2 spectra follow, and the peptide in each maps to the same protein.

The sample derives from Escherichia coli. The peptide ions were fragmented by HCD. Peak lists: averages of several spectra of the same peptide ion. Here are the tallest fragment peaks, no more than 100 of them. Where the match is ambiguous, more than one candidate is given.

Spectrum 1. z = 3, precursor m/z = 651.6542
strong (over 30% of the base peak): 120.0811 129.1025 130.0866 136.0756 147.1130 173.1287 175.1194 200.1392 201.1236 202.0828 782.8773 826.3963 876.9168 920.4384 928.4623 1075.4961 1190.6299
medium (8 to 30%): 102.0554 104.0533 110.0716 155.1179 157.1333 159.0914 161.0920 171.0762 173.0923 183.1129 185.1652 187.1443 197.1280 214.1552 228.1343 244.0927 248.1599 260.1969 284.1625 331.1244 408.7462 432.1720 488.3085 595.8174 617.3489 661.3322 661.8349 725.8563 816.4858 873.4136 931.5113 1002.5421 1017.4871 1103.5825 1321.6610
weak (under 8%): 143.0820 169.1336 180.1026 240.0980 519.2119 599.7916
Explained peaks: y1 = 147.11 | y2 = 260.20 | y3++ = 187.14 | y4 = 488.31 | y5 = 617.35 | y7 = 816.49 | y7++ = 408.75 | y8 = 931.51 | y9 = 1002.54 | y10 = 1103.58 | y11 = 1190.63 | y11++ = 595.82 | y12 = 1321.66 | y12++ = 661.33 | y13++ = 725.86 | y14++ = 782.88 | y15++ = 826.40 | y16++ = 876.92 | y17++ = 920.44 | b2 = 201.12 | y1-H2O = 129.10 | y1-NH3 = 130.09 | b2-H2O = 183.11 | b3-H2O = 284.16 | a2 = 173.13 | int TA = 173.09 | int AK = 200.14 | int SN = 202.08 | int NE = 244.09 | int SNE = 331.12 | int TSNE = 432.17 | imm. E = 102.06 | imm. M = 104.05 | y12++ iso1 = 661.83
Top hit: ISTSNEMSTADAKEDLIK
Reliability: 0.99
Close rivals: n/a

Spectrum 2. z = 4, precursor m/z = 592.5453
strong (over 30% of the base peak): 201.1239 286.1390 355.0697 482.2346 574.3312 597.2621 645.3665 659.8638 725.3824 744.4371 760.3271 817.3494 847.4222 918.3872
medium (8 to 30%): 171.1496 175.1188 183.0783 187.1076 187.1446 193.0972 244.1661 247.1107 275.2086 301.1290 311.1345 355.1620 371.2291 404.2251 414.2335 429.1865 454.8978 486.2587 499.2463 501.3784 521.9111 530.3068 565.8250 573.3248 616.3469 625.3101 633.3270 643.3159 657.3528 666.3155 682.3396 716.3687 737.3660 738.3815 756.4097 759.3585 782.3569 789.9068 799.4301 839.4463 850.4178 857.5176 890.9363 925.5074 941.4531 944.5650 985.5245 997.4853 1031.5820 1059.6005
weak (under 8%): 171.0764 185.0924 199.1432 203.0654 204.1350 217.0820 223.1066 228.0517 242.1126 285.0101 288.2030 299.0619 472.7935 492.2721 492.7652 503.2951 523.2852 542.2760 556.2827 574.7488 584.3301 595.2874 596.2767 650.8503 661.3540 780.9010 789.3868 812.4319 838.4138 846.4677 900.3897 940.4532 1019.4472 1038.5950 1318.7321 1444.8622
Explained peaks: y2 = 275.21 | y4 = 501.38 | y8 = 944.57 | y8++ = 472.79 | y9 = 1059.60 | y9++ = 530.31 | y10++ = 565.83 | y11++ = 616.35 | y12 = 1318.73 | y12++ = 659.86 | y13++ = 725.38 | y14++ = 789.91 | y15++ = 847.42 | y16++ = 890.94 | y17++ = 941.45 | b3 = 286.14 | b5 = 486.26 | b9 = 918.39 | y12-H2O++ = 650.85 | y13-H2O++ = 716.37 | y14-H2O++ = 780.90 | y15-H2O++ = 838.41 | b9-H2O = 900.39
Top hit: IGDISTSN(+0.98)EMSTADAKEDLIKK
Reliability: 0.99
Close rivals: n/a

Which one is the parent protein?
Uncharacterized protein YahO (yahO, P75694).

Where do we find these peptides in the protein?
IGDISTSNEMSTADAKEDLIKK (40-61), ISTSNEMSTADAKEDLIK (43-60).

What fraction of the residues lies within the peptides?
22 of 91 residues; coverage 24%.